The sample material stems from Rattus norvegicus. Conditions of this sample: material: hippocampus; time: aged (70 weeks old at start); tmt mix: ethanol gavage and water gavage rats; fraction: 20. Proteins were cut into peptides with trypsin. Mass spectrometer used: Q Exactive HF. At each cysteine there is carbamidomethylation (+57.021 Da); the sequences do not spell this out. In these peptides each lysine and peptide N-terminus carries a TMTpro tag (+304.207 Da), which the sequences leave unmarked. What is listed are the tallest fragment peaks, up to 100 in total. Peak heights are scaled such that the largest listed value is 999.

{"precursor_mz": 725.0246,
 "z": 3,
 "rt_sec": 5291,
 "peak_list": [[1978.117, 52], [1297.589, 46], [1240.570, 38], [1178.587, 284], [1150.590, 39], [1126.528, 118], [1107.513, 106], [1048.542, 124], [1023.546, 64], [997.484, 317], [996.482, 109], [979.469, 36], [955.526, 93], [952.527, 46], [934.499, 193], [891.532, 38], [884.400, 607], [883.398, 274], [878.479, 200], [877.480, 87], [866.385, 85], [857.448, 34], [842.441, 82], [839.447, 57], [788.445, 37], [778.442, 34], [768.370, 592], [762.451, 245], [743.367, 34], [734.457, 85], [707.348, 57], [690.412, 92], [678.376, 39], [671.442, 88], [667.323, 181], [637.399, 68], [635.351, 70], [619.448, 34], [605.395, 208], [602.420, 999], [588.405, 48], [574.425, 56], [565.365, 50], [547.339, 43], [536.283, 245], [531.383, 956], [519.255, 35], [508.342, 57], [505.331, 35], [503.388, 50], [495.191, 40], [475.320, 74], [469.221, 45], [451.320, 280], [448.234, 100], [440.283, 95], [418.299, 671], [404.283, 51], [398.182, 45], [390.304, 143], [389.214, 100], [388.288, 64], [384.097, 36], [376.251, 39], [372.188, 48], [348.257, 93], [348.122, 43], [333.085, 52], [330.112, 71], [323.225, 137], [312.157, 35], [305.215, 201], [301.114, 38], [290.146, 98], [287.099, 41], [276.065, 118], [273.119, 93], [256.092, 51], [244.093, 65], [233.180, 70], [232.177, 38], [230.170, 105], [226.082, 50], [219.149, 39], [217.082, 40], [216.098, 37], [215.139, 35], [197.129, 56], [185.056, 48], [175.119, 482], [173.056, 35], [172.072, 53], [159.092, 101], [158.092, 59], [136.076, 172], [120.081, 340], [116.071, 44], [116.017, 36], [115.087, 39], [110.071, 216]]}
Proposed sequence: LLACDGNEIDTMFVDR (confidence 99%)
Modified residues: only the fixed ones
Elemental formula: C86[13C]7H150N22[15N]2O31S2
Calculated mass: 2172.0516 Da
Matched intensity: 57%
Bond coverage: 15 of 15
Measured neutral mass: 2172.052 Da
Order not fixed by the main ion series: none
Fragment annotation: imm(F) (120.081), y1-NH3 (158.092), internal GN (172.072), internal DG (173.056), y1 (175.119), internal NE-CO (216.098), internal DT (217.082), internal NE-H2O (226.082), internal NE (244.093), y2-NH3 (273.119), internal CD (276.065), internal DGN (287.099), y2 (290.146), internal GNE (301.114), intact tag (305.215), internal DTM-H2O (330.112), internal CDG (333.085), internal DTM (348.122), y3-NH3 (372.188), y3 (389.214), a1 (390.304), b1 (418.299), internal DTMF (495.191), a2 (503.388), y4-NH3 (519.255), b2 (531.383), y4 (536.283), a3 (574.425), b3 (602.420), y5 (667.323), a4 (734.457), b4 (762.451), y6 (768.370), b5 (877.480), y7 (883.398), b6 (934.499), y8 (996.482), b7 (1048.542), y9-H2O (1107.513)